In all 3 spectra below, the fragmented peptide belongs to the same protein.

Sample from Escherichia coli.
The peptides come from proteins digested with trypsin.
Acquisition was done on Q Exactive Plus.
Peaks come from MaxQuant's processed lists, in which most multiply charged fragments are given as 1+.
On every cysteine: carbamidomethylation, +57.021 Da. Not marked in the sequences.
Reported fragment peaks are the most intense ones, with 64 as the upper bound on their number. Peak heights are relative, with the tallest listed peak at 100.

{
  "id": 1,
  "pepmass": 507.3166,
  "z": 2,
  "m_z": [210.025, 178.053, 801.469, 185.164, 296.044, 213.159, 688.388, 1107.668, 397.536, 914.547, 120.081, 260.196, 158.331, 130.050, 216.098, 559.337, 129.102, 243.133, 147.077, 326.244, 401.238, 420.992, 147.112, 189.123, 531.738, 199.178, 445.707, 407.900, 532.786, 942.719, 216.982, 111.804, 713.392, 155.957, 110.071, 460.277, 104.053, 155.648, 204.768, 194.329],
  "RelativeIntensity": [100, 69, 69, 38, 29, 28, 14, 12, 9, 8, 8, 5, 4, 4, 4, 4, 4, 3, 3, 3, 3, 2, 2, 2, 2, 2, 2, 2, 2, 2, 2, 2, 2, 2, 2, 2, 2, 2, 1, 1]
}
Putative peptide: VLLEIADLK
Confidence: 99%
Identified fragments: 147.11 y1, 260.20 y2, 559.34 y5, 688.39 y6, 801.47 y7, 401.24 y7²⁺, 914.55 y8, 213.16 b2, 326.24 b3, 129.10 y1-H2O, 185.16 a2

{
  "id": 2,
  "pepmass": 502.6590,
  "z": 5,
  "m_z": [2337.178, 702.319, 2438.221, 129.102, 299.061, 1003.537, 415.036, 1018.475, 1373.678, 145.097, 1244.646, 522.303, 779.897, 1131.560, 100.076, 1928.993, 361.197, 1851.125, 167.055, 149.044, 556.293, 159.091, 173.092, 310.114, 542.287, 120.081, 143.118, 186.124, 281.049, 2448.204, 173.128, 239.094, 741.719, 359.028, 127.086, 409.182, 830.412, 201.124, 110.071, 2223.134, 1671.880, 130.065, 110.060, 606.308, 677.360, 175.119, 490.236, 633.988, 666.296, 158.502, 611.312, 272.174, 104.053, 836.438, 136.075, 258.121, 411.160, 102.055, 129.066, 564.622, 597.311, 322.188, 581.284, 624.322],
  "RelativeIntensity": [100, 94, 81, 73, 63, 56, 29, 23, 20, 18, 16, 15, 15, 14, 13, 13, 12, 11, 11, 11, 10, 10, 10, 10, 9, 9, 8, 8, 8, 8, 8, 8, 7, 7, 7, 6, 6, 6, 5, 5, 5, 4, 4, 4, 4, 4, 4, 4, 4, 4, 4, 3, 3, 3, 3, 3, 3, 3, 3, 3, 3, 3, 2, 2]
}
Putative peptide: ATDGHVAWLGKELLGMKPDEWR
Confidence: 99%
Identified fragments: 175.12 y1, 361.20 y2, 490.24 y3, 702.32 y5, 830.41 y6, 1018.48 y8, 1131.56 y9, 1244.65 y10, 1373.68 y11, 779.90 y13²⁺, 1671.88 y14, 836.44 y14²⁺, 1928.99 y16, 2337.18 y20, 2438.22 y21, 173.09 b2, 145.10 a2, 186.12 internal-GK, 258.12 internal-AW, 310.11 internal-DGH, 409.18 internal-DGHV, 411.16 internal-TDGH, 102.06 imm(E), 104.05 imm(M), 110.07 imm(H), 159.09 imm(W)

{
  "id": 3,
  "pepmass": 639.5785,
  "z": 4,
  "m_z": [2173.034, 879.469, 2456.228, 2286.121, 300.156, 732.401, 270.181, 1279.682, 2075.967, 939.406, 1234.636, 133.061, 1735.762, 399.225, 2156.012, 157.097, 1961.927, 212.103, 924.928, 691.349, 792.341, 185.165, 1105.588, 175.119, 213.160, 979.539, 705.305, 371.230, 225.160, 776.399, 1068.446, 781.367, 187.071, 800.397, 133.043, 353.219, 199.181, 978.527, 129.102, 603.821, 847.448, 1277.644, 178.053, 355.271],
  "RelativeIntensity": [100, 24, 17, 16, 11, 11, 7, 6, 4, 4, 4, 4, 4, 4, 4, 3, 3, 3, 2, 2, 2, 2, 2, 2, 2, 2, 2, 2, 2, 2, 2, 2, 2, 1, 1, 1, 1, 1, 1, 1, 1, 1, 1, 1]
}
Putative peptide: VGLLPNLINRYPHEFSGGQCQR
Confidence: 99%
Identified fragments: 175.12 y1, 705.31 y6, 792.34 y7, 939.41 y8, 1068.45 y9, 1735.76 y14, 924.93 y15²⁺, 1961.93 y16, 2075.97 y17, 2173.03 y18, 2286.12 y19, 800.40 y20³⁺, 2456.23 y21, 157.10 b2, 270.18 b3, 2156.01 y18-NH3, 129.10 a2, 212.10 internal-PN, 133.04 imm(C(cam))

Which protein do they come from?
Oligopeptide transport ATP-binding protein OppF (oppF, P77737).

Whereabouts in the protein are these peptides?
VLLEIADLK (10-18), ATDGHVAWLGKELLGMKPDEWR (76-97), VGLLPNLINRYPHEFSGGQCQR (151-172).

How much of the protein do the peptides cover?
The peptides cover 53 of the 334 residues, i.e. 16%.